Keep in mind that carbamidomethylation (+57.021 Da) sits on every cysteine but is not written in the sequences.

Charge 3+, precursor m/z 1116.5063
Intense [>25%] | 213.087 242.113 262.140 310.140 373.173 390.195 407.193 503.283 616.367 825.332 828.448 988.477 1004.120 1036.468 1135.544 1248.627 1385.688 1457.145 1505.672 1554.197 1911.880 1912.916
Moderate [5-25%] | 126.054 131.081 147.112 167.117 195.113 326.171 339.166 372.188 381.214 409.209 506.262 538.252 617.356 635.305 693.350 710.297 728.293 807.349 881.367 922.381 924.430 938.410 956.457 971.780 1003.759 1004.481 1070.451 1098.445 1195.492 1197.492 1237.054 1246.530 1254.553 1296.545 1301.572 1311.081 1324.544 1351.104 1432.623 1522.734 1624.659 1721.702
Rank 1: [Acetyl]-AQPPPDVEGDDCLPEYHHLFCPDLLQDK (confidence 99%)
Theoretical neutral mass: 3346.4911 Da
Error: +1.8 ppm
Bonds covered: 14 of 27
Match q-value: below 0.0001
From protein: Peroxisomal 2,4-dienoyl-CoA reductase [(3E)-enoyl-CoA-producing] (Decr2, Q9WV68)
Species: Mus musculus
Observed mass: 3346.497 Da
Interpreted peaks: y1 +K (147.112), y2 +D (262.140), y3 +Q (390.195), y4 +L (503.283), y5 +L (616.367), y7 +PD (828.448), y8 +C (988.477), y9 +F (1135.544), y10 +L (1248.627), y11 +H (1385.688), y11(2+) (693.350), y12 +H (1522.734), y15(2+) +PEY (956.457), b2 +[Acetyl]-AQ (242.113), b3 +P (339.166), y3-H2O (372.188), y3-NH3 (373.173), y16-NH3(2+) (1004.481), internal-PPD (310.140), internal-PDL (326.171), internal-PPPD (407.193), internal-PPDV (409.209), internal-PPPDV (506.262), internal-PPDVE (538.252), internal-PPPDVE (635.305)

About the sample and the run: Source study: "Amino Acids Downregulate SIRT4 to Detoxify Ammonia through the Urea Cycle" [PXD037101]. The specimen is from Mus musculus. Sample details: material: liver; extract: carbamyl-lysine peptide immunoenrichment. The proteins had been digested by trypsin. The instrument was Orbitrap Fusion Lumos, and the fragmentation method was HCD.